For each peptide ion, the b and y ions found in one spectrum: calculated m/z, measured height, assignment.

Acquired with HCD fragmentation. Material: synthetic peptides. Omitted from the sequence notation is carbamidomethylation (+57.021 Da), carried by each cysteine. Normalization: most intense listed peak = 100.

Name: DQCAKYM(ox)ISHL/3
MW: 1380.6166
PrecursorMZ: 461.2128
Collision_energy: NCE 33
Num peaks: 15
132.102 80 y1
244.093 83 b2
269.161 100 y2
308.660 8 y5++
356.193 78 y3
390.191 21 y6++
404.123 10 b3
454.239 64 y7++
469.277 51 y4
475.161 3 b4
489.758 85 y8++
569.773 85 y9++
616.312 23 y5
779.376 44 y6
907.471 9 y7

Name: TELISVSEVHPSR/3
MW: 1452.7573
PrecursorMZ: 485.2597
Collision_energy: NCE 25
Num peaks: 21
175.119 2 y1
231.098 77 b2
248.635 2 y4++
298.169 3 y5++
344.182 38 b3
359.204 27 y3
362.690 2 y6++
406.206 29 y7++
455.741 32 y8++
457.266 6 b4
496.263 22 y4
499.257 100 y9++
544.298 2 b5
555.799 58 y10++
595.331 11 y5
612.341 55 y11++
676.862 4 y12++
724.374 6 y6
811.406 41 y7
910.474 5 y8
997.506 15 y9

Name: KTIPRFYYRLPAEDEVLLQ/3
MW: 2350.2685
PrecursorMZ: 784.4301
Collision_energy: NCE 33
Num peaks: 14
147.076 100 y1
260.160 43 y2
343.234 1 b3
373.245 2 y3
596.388 1 b5
613.346 2 b9++
669.888 1 b10++
753.933 1 b12++
818.454 5 b13++
875.967 36 b14++
940.489 63 b15++
990.023 51 b16++
1046.565 56 b17++
1103.107 17 b18++

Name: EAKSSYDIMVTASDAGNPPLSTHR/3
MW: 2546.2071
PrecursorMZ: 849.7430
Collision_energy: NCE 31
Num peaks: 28
175.119 18 y1
201.087 4 b2
312.178 5 y2
329.182 4 b3
355.701 13 y6++
404.227 66 y7++
413.226 5 y3
416.214 4 b4
500.258 12 y4
513.234 6 b9++
613.342 6 y5
661.826 3 y13++
666.309 4 b6
710.394 44 y6
781.336 13 b7
807.447 100 y7
827.404 7 y16++
894.420 21 b8
921.490 10 y8
978.512 27 y9
1025.461 16 b9
1049.549 15 y10
1124.529 11 b10
1164.576 13 y11
1225.577 3 b11
1251.608 16 y12
1322.645 12 y13
1423.692 11 y14

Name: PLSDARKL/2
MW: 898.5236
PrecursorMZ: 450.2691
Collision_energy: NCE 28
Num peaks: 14
132.102 21 y1
211.144 24 b2
260.197 2 y2
298.176 3 b3
345.201 4 y6++
384.722 11 b7++
401.743 6 y7++
413.203 4 b4
416.298 2 y3
487.335 24 y4
602.362 10 y5
689.394 100 y6
768.436 31 b7
802.478 38 y7

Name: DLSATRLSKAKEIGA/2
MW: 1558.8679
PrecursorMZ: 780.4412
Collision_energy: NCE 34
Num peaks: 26
147.076 16 y2
229.118 33 b2
260.160 9 y3
316.150 14 b3
387.187 3 b4
389.203 2 y4
517.298 17 y5
522.296 12 b10++
586.343 45 b11++
588.335 8 y6
622.870 2 y12++
644.336 17 b6
650.865 81 b12++
666.386 6 y13++
707.407 100 b13++
716.430 3 y7
722.928 22 y14++
735.917 31 b14++
757.420 12 b7
844.452 19 b8
972.547 34 b9
1043.584 30 b10
1171.679 25 b11
1173.695 3 y11
1300.722 6 b12
1331.764 2 y13

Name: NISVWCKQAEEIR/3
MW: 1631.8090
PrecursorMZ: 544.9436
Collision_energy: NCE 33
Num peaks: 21
175.119 21 y1
228.134 42 b2
288.203 49 y2
315.166 6 b3
373.196 12 y6++
417.246 17 y3
437.243 12 y7++
508.753 8 b8++
517.258 41 y8++
546.288 20 y4
600.314 1 b5
610.298 89 y9++
617.325 44 y5
659.832 15 y10++
703.348 100 y11++
745.384 49 y6
759.890 3 y12++
873.479 37 y7
1016.498 3 b8
1033.510 32 y8
1219.589 15 y9

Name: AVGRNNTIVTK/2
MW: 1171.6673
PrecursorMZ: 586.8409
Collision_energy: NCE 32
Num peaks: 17
147.113 39 y1
171.113 11 b2
248.160 95 y2
347.229 32 y3
357.188 27 b7++
384.235 2 b4
413.730 12 b8++
460.313 5 y4
463.264 2 b9++
501.788 4 y9++
513.788 7 b10++
612.321 4 b6
713.369 43 b7
826.453 80 b8
925.521 100 b9
1002.569 5 y9
1026.569 27 b10